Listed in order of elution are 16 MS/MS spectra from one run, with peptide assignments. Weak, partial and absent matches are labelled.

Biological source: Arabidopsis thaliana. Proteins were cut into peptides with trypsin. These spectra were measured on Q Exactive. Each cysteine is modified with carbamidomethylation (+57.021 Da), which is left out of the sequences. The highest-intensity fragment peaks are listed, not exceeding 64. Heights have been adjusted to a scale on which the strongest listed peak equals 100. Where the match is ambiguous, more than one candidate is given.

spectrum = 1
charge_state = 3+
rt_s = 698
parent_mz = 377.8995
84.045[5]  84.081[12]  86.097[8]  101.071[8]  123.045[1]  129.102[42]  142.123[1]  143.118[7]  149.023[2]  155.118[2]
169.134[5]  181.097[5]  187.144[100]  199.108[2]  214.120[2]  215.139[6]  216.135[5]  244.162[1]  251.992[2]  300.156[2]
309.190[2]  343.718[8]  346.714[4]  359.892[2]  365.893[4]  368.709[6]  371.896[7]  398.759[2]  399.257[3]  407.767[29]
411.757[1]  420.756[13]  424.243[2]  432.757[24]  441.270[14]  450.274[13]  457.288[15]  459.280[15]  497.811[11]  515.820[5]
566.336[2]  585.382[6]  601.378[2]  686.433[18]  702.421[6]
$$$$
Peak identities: none
Plausible peptides: no peptide assigned

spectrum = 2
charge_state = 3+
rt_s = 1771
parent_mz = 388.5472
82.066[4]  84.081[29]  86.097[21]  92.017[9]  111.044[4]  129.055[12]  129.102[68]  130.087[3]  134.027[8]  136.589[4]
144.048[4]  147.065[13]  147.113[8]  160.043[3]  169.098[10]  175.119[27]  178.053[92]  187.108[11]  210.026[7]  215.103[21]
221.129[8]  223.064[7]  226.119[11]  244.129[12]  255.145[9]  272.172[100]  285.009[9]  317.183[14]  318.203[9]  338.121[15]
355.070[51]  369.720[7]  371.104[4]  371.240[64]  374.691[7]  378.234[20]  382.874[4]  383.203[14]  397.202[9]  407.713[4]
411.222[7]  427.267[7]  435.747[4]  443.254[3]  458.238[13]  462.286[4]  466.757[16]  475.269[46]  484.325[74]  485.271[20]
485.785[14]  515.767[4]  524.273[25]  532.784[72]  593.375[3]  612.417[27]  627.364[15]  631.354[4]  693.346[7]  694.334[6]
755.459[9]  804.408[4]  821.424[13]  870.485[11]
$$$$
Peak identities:
175.119	y1+
272.172	y2+
136.589	y2++
371.240	y3+
475.269	y8++
532.784	y9++
215.103	b2+
397.202	b7++
255.145	y2-NH3+
466.757	y8-NH3++
187.108	a2+
382.874	precursor-NH3+++
Plausible peptides:
1. VDQDHVVVPR (prob. 60%)

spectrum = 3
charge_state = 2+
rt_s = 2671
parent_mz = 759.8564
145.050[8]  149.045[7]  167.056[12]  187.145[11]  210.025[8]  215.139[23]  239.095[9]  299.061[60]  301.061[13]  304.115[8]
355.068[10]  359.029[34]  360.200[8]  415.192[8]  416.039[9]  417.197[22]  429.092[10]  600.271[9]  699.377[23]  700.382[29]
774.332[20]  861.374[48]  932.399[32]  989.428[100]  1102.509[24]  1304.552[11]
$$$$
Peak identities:
415.192	y4+
600.271	y7+
774.332	y9+
861.374	y10+
932.399	y11+
989.428	y12+
1102.509	y13+
1304.552	y15+
215.139	b2+
417.197	b4+
187.145	a2+
304.115	int TSD
Plausible peptides:
1. LTSDLGASSSGGAN[Ammonia-loss]NGK (prob. 35%)
2. LTSDLGASSSGGANN[Ammonia-loss]GK (prob. 35%)
Positional isomers that this scan does not fully resolve.

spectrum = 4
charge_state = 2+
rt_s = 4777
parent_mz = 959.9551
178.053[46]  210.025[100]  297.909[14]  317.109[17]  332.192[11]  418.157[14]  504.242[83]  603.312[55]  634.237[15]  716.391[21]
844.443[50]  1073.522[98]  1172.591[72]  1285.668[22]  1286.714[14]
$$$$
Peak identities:
332.192	y3+
504.242	y5+
603.312	y6+
716.391	y7+
844.443	y9+
1073.522	y11+
1172.591	y12+
1285.668	y13+
317.109	b3+
418.157	b4+
634.237	b6+
Plausible peptides:
1. SNDTSEIVNN[Deamidated]GAIVGDGQK (prob. 90%)
2. SNDTSEIVN[Deamidated]NGAIVGDGQK (prob. 5%)
Positional isomers that this scan does not fully resolve.

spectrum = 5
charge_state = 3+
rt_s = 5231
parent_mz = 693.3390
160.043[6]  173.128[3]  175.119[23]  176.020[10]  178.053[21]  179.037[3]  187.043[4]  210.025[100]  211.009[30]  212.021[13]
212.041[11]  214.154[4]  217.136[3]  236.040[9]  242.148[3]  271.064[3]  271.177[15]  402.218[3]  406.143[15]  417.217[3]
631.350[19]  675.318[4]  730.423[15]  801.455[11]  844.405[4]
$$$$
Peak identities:
175.119	y1+
417.217	y3+
631.350	y5+
730.423	y6+
801.455	y7+
242.148	b2+
214.154	a2+
Plausible peptides:
1. QIFEEGENSNQAVTLNQR with an M+1 precursor (prob. 90%)
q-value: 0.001

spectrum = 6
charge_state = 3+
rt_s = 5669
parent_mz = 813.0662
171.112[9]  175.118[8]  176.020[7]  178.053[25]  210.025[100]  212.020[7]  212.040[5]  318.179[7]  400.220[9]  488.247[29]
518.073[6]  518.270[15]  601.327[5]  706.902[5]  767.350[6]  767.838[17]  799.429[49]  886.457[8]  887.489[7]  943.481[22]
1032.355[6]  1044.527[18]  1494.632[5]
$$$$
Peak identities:
175.118	y1+
488.247	y4+
601.327	y5+
799.429	y7+
400.220	y7++
886.457	y8+
943.481	y9+
1044.527	y10+
171.112	b2+
318.179	b3+
767.350	b15-NH3++
Plausible peptides:
1. VAFMSIKN[Deamidated]GNSNQTGSPTLPSER with an M+1 precursor (prob. 60%)
2. VAFMSIKNGN[Deamidated]SNQTGSPTLPSER with an M+1 precursor (prob. 10%)
3. VAFMSIKNGNSN[Deamidated]QTGSPTLPSER with an M+1 precursor (prob. 10%)
Taxon: Arabidopsis thaliana

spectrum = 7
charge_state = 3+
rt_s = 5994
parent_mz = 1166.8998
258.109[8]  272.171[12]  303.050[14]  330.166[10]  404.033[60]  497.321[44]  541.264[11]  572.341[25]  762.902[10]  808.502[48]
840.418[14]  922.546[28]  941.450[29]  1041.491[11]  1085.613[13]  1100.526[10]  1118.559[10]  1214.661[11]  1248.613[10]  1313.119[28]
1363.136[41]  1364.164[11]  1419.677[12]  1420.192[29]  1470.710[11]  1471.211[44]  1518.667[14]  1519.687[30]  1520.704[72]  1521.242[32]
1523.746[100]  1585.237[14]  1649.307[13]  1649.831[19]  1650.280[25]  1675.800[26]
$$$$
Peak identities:
272.171	y2+
497.321	y4+
808.502	y7+
922.546	y8+
1085.613	y9+
1214.661	y10+
1675.800	y15+
1363.136	y24++
1419.677	y25++
1520.704	y27++
1649.307	y29++
330.166	b3+
1041.491	b19++
541.264	b5-H2O+
1100.526	b10-H2O+
258.109	int EQ
Plausible peptides:
1. TVEQTTLTEDNRFSTVGSDSDEYNPTLPKPR with an M+1 precursor (prob. 85%)
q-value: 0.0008 | Taxon: Arabidopsis thaliana

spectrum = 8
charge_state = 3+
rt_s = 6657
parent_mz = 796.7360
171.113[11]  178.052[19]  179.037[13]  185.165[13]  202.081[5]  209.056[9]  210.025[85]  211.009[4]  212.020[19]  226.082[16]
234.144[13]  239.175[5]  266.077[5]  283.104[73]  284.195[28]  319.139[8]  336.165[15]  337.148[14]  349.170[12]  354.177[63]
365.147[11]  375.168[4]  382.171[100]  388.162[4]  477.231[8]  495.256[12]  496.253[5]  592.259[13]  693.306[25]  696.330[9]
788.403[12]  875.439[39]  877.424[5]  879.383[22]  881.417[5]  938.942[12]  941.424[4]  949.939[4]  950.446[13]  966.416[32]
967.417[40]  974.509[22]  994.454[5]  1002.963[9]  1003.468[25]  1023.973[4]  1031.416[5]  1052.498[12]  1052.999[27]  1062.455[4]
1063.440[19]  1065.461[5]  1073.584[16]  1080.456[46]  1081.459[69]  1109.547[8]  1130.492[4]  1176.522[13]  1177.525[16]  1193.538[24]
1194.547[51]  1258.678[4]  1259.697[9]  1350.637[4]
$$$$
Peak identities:
375.168	y3+
788.403	y7+
875.439	y8+
974.509	y9+
1073.584	y10+
1258.678	y12+
1002.963	y18++
1052.498	y19++
171.113	b2+
284.195	b3+
994.454	y18-NH3++
1003.468	y18++ 13C
1052.999	y19++ 13C
Plausible peptides:
1. GLLVEDEDEEGKVVSGSLRPVC with an M+1 precursor (prob. 90%)
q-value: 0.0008 | Taxon: Arabidopsis thaliana

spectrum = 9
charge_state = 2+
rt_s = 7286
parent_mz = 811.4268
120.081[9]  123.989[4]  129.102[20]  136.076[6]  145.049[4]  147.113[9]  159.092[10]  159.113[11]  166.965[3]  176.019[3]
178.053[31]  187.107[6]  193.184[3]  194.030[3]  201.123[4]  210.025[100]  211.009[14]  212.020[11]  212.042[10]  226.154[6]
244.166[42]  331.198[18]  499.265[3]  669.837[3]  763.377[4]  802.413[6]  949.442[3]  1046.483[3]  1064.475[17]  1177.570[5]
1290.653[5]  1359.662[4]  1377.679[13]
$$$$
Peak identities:
147.113	y1+
244.166	y2+
331.198	y3+
499.265	b4+
763.377	b6+
949.442	b7+
1064.475	b8+
1177.570	b9+
1290.653	b10+
1377.679	b11+
129.102	y1-H2O+
226.154	y2-H2O+
1046.483	b8-H2O+
1359.662	b11-H2O+
802.413	precursor-NH3++
136.076	imm Y
159.092	imm W
Plausible peptides:
1. QRVDTYWDLLSPK with an M+1 precursor (prob. 99%)
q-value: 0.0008

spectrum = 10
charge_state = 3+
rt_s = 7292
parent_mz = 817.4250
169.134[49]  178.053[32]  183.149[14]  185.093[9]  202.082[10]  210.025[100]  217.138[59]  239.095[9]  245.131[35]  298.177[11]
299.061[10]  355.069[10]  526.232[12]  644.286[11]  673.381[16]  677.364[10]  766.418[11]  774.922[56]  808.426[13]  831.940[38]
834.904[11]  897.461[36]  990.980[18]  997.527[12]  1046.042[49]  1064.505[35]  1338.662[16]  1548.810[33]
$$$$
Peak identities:
673.381	y5+
1548.810	y13+
774.922	y13++
831.940	y14++
897.461	y15++
997.527	y17++
1046.042	y18++
245.131	b2+
766.418	y13-NH3++
526.232	b5-NH3+
217.138	a2+
185.093	int PS
298.177	int PSL
Plausible peptides:
1. LMNPSLMNPVSLVENHPLCRK with an M+1 precursor (prob. 85%)
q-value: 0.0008

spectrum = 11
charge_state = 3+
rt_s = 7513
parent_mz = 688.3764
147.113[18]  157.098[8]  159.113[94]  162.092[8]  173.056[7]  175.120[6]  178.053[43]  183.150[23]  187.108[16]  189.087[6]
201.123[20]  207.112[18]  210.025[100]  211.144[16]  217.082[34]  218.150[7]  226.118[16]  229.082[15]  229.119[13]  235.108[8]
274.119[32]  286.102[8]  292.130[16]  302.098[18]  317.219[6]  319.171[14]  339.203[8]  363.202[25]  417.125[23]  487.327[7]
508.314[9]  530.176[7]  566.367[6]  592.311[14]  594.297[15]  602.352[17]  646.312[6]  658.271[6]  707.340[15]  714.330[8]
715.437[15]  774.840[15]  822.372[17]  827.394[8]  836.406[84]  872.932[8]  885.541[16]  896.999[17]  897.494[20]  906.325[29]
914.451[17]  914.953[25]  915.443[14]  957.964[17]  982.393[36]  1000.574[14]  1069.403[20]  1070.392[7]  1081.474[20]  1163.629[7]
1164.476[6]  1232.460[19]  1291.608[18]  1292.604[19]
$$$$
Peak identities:
147.113	y1+
218.150	y2+
317.219	y3+
159.113	y3++
487.327	y5+
602.352	y6+
715.437	y7+
885.541	y9+
1000.574	y10+
1163.629	y11+
896.999	y17++
157.098	b2+
201.123	y2-NH3+
592.311	b7-NH3+
226.118	int PGA
339.203	int PGAI
897.494	y17++ 13C
Plausible peptides:
1. GVNPGAIKYYN[Deamidated]GLIDGLVAK (prob. 99%)
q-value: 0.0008

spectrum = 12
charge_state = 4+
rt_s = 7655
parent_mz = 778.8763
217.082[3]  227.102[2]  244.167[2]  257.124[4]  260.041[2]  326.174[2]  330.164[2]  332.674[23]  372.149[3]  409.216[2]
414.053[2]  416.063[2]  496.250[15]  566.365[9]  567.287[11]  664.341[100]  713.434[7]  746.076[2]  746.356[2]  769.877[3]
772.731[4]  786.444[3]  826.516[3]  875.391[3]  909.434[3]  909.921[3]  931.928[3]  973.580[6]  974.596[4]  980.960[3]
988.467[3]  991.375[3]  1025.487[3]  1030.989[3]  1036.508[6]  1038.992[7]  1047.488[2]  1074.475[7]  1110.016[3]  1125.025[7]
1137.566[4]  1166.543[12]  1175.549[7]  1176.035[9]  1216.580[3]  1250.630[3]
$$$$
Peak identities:
409.216	y3+
496.250	y4+
567.287	y5+
664.341	y6+
332.674	y6++
1036.508	y10+
1137.566	y11+
1250.630	y12+
257.124	b3+
372.149	b4+
875.391	b17++
931.928	b18++
988.467	b19++
1038.992	b20++
1125.025	b22++
1175.549	b23++
1166.543	b23-H2O++
1216.580	b24-NH3++
217.082	int DT
Plausible peptides:
1. NAADPYKFDGGNSAGFHLLTGDTVPASFSR (prob. 90%)
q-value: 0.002

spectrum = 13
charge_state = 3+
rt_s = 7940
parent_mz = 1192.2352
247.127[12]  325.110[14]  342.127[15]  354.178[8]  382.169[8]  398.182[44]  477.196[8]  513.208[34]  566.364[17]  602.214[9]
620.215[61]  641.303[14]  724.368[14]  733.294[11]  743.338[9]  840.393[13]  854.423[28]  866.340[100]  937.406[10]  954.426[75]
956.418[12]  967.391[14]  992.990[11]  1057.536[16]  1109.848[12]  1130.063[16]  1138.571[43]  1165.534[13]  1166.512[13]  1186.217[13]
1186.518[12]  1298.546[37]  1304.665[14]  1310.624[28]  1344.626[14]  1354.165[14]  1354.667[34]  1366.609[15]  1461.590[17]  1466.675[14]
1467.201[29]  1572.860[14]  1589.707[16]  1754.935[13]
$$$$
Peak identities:
247.127	y2+
866.340	y7+
967.391	y8+
1298.546	y11+
1461.590	y12+
1589.707	y13+
1310.624	y22++
1467.201	y25++
398.182	b3+
513.208	b4+
641.303	b5+
954.426	b8+
1166.512	b10+
1366.609	b12+
992.990	b17++
1138.571	b19++
1354.667	b23++
937.406	b8-NH3+
1130.063	b19-NH3++
1186.217	precursor-NH3+++
342.127	int PED
Plausible peptides:
1. NPWDKPTDPDSIKN[Deamidated]VYLKYPYATPEDYDLD with an M+1 precursor (prob. 50%)
2. NPWDKPTDPDSIKNVYLKYPYATPEDYDLD with an M+2 precursor (prob. 35%)
The extra dalton could be deamidation or an isotope peak.
Taxon: Arabidopsis thaliana

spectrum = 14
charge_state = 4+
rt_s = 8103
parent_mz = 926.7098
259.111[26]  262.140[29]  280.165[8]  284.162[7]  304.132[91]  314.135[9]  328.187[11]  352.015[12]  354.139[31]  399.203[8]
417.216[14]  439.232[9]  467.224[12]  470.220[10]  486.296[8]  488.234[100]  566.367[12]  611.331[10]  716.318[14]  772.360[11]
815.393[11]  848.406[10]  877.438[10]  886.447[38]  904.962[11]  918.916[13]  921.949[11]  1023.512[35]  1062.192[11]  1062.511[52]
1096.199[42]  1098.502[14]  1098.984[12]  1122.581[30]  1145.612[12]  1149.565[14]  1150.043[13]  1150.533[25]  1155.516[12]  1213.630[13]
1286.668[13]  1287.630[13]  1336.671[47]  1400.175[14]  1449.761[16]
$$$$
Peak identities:
262.140	y2+
488.234	y4+
886.447	y8+
1023.512	y9+
1122.581	y10+
611.331	y11++
1336.671	y12+
1449.761	y13+
1213.630	y22++
1062.192	y30+++
304.132	b3+
417.216	b4+
470.220	y4-H2O+
399.203	b4-H2O+
1400.175	b27-NH3++
921.949	precursor-NH3++++
328.187	int VLD
Plausible peptides:
1. TAMLTGDNQAAAMHAQEQLGNVLDVVHGDLLPEDK with an M+2 precursor (prob. 80%)

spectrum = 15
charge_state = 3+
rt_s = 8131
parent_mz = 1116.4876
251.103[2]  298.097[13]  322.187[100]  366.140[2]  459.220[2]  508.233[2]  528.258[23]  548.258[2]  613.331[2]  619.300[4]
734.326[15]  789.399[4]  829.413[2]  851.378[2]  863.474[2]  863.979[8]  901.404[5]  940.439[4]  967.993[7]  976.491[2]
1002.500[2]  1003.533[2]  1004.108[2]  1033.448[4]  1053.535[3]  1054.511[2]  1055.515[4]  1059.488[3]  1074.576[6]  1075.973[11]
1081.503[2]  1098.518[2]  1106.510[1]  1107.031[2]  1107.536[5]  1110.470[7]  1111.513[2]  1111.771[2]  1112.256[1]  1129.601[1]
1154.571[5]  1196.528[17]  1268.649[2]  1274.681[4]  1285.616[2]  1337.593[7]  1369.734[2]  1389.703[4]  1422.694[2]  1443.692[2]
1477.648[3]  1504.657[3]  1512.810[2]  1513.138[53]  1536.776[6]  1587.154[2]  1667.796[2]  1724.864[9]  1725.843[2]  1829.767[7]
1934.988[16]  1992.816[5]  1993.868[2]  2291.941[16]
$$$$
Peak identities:
322.187	y2+
1055.515	y7+
528.258	y7++
1075.973	y16++
251.103	b2+
1081.503	b9+
1196.528	b10+
1829.767	b15+
1992.816	b16+
2291.941	b19+
1513.138	b24++
1337.593	y10-NH3+
1110.470	precursor-NH3+++
619.300	int WREF
Plausible peptides:
1. SYSPFVDREDGYSYYYPSDWREFDFR with an M+1 precursor (prob. 90%)
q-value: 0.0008

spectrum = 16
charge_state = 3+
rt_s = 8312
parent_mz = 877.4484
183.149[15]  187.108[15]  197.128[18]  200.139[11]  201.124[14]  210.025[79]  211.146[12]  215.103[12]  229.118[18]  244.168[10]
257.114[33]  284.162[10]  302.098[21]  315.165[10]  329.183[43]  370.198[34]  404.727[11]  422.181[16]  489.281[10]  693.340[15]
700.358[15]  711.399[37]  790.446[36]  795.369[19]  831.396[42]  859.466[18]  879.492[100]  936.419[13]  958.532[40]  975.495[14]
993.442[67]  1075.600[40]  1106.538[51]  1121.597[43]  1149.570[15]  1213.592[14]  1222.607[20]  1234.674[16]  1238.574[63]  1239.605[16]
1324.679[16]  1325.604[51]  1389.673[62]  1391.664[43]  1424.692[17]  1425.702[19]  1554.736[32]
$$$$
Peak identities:
975.495	y8+
1106.538	y9+
1391.664	y12+
1554.736	y13+
711.399	b6+
404.727	b7++
879.492	b8+
1075.600	b10+
1149.570	b20++
1213.592	b21++
187.108	y2-NH3+
315.165	y3-NH3+
215.103	y4-H2O++
790.446	b7-H2O+
958.532	b9-H2O+
Plausible peptides:
1. ARPCLLPAPVYGEVMQMLRDQGK with an M+1 precursor (prob. 90%)
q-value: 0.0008